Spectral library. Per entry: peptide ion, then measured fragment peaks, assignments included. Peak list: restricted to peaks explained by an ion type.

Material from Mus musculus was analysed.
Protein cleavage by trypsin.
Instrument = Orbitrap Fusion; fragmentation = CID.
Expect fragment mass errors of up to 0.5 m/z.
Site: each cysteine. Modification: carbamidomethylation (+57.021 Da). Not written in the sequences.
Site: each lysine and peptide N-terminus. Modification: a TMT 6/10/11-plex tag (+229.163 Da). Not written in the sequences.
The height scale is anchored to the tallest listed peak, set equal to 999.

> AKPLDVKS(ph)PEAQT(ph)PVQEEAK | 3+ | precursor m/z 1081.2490
658.48 / 20 (b2)
983.54 / 29 (b5)
1016.30 / 250 (b12++)
1029.58 / 79 (y7)
1030.59 / 36 (y7 isotope)
1048.93 / 999 (precursor-H3PO4+++)
1058.33 / 99 (b13-H3PO4++)
P(correct): 0.99